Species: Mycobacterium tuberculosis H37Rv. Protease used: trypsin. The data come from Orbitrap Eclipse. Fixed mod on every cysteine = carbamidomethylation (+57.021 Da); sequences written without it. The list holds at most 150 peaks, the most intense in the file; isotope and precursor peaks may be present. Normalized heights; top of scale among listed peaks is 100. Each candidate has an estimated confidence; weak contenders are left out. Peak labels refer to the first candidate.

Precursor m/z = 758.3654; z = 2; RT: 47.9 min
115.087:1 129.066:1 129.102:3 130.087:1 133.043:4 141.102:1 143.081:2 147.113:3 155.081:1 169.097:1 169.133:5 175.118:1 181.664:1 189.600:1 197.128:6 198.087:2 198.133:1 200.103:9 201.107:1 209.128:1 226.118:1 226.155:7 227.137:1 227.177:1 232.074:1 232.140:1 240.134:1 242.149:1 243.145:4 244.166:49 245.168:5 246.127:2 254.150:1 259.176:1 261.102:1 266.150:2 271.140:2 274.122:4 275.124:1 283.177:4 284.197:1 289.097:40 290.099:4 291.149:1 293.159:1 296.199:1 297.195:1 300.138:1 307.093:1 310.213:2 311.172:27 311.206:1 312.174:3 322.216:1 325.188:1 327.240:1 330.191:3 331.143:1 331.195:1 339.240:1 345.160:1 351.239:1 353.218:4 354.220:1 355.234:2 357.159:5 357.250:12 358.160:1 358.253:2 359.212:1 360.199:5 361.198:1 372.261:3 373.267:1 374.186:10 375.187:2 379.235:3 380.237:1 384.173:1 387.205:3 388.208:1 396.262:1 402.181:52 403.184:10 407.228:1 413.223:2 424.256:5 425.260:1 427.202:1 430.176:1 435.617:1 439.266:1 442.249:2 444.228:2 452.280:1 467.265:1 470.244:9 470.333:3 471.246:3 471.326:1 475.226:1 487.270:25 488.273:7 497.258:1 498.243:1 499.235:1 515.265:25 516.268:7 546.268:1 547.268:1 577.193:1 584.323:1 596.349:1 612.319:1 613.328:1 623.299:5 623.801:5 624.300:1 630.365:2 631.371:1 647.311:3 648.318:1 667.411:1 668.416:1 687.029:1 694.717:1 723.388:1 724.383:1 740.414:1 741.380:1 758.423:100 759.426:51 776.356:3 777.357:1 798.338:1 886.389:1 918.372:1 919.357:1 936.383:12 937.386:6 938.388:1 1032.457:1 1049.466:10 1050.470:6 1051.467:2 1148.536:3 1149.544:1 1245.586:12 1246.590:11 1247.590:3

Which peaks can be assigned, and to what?
175.118 → y1 +R
232.140 → y2 +G
360.199 → y3 +Q
475.226 → y4 +D
546.268 → y5 +A
647.311 → y6 +T
776.356 → y7 +E
936.383 → y8 +C
1049.466 → y9 +I
1148.536 → y10 +V
1245.586 → y11 +P
623.299 → y11²⁺
143.081 → b2 +AA
200.103 → b3 +G
271.140 → b4 +A
467.265 → b6 +PV
918.372 → y8-H2O
919.357 → y8-NH3
115.087 → a2
243.145 → a4
439.266 → a6
133.043 → immonium C(cam)
201.107 → b3+i
547.268 → y5+i
623.801 → y11²⁺+i
624.300 → y11²⁺+2i
648.318 → y6+i
777.357 → y7+i
937.386 → y8+i
938.388 → y8+2i
1050.470 → y9+i
1051.467 → y9+2i
1149.544 → y10+i
1246.590 → y11+i
1247.590 → y11+2i

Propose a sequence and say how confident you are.
AAGAPVICETADQGR (very strong, 99%)